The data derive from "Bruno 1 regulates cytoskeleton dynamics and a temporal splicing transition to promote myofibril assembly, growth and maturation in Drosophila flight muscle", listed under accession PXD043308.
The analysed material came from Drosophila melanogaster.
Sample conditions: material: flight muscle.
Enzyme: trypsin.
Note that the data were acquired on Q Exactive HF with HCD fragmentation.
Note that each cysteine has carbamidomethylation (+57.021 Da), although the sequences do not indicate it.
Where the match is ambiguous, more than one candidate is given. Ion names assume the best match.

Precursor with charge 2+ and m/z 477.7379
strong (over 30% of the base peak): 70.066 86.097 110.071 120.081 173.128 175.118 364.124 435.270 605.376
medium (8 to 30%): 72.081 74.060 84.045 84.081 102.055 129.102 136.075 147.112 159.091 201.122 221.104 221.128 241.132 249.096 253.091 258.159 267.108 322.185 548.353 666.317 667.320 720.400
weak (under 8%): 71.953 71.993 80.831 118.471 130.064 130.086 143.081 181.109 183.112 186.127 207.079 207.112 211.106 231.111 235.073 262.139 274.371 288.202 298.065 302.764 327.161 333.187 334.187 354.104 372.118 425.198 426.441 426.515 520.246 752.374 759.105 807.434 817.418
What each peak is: 86.097 immonium L/I, 120.081 immonium F, 175.118 y1, 207.079 a2, 235.073 b2, 288.202 y2, 435.270 y3, 548.353 y4, 605.376 y5, 720.400 y6, 807.434 y7
Proposed sequence: M[+15.9949]SDGLFLR
Confidence: confident
Modifications: oxidation on M1
Formula: C41H67N11O13S
Theoretical neutral mass: 953.4641 Da
Error: -2.9 ppm
Backbone bonds with an ion: 7 of 7
Stretches of unproven order: none